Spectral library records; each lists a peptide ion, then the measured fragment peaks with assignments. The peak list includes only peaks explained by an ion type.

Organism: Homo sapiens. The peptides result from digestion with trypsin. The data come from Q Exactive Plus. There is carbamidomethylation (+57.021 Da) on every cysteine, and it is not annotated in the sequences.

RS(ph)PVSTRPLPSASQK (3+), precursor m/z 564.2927
129.102[45] [y1-18]
130.085[18] [y1-17]
147.113[26] [y1]
216.097[4] [internal SQ]
226.129[14] [b2-98]
258.144[15] [y2-17]
324.106[51] [b2]
362.202[8] [y3]
383.718[8] [b7-98^2+]
432.708[9] [b7^2+]
488.786[6] [b9-98^2+]
531.633[100] [precursor-98^3+]
558.291[8] [precursor-18^3+]
558.617[17] [precursor-17^3+]
580.829[14] [b11-98^2+]
616.346[31] [b12-98^2+]
617.326[10] [y6]
620.811[18] [b11-18^2+]
629.817[14] [b11^2+]
656.330[7] [b12-18^2+]
659.864[44] [b13-98^2+]
665.335[19] [b12^2+]
684.384[47] [y13^2+]
699.847[27] [b13-18^2+]
718.899[6] [y14-98^2+]
723.890[65] [b14-98^2+]
763.874[8] [b14-18^2+]
772.880[11] [b14^2+]
827.462[11] [y8]
Assignment confidence: 90%
Could also be: RSPVS(ph)TRPLPSASQK (5%)

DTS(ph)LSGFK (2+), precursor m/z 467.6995
120.081[90] [imm F]
129.102[59] [y1-18]
130.084[16] [y1-17]
147.114[41] [y1]
189.087[42] [a2]
199.071[9] [b2-18]
217.080[18] [b2]
294.180[12] [y2]
310.673[11] [y6-98^2+]
350.653[6] [y6-18^2+]
438.233[48] [y4]
551.311[13] [y5]
620.338[100] [y6-98]
690.320[32] [b7-98]
700.306[42] [y6-18]
718.317[10] [y6]
Assignment confidence: 99%

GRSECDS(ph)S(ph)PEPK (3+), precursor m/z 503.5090
129.102[100] [y1-18]
133.043[11] [imm C(cam)]
147.112[31] [y1]
214.130[4] [b2]
226.154[17] [y2-18]
235.634[3] [y4^2+]
244.165[85] [y2]
301.161[4] [b3]
355.198[4] [y3-18]
402.209[11] [a4]
430.204[40] [b4]
470.263[26] [y4]
705.264[16] [b6]
Assignment confidence: 99%